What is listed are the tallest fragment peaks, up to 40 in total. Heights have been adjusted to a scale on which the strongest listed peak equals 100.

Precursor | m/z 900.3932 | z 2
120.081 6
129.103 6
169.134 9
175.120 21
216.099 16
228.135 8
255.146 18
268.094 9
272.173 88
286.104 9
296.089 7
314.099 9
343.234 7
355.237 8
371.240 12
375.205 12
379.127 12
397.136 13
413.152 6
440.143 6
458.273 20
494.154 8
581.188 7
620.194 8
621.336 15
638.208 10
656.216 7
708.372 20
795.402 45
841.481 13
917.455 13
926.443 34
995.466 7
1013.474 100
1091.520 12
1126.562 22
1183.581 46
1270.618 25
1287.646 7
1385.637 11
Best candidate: D(-h2o)ESTDSGLSMSSYSVPR (0.45); else DES(-h2o)TDSGLSMSSYSVPR (0.35); else DE(-h2o)STDSGLSMSSYSVPR (0.10)
Source protein: Transcriptional coactivator YAP1 (YAP1, P46937); Precursor neutral mass: 1798.772 Da
Labelled peaks under the best match:
ion	m/z
y1	175.120
y2-NH3	255.146
y2	272.173
a3	286.104
b3-H2O	296.089
b3	314.099
y3	371.240
b4-H2O	397.136
y4	458.273
y5	621.336
b7-H2O	656.216
y6	708.372
y7	795.402
y8	926.443
y9-H2O	995.466
y9	1013.474
y10	1126.562
y11	1183.581
y12	1270.618
y13	1385.637

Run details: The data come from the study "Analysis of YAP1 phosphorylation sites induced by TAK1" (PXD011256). This one is from Homo sapiens. Recorded for this sample: strain: HEK293T; material: cells; genotype: Flag-YAP with HA-TAK1 overexpression; extract: anti-Flag immunoprecipitate (YAP). Protease for the digest: trypsin. The spectra come from LTQ Orbitrap Elite, and fragmentation was by HCD.